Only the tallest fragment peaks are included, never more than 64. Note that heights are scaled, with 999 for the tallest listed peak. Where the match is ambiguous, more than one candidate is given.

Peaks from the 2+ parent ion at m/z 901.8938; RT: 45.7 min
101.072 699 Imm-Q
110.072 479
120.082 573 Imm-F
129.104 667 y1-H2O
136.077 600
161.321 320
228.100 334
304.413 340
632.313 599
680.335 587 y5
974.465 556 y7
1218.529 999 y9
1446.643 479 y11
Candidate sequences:
  GGQGGPMDEFFEQFEK (fairly high)
Mods: none
Molecular formula: C80H111N19O27S
Calculated monoisotopic mass: 1801.7618 Da
Error: +6.3 ppm
Share of listed intensity explained: 63%
Cleavages seen: 4 of 15
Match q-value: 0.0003

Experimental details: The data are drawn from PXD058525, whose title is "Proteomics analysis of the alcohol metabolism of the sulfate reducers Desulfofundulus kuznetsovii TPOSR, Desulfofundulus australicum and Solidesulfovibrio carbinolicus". Peptides were generated by digestion with trypsin. Fragmentation was carried out by HCD, with Orbitrap Exploris 480 as the instrument.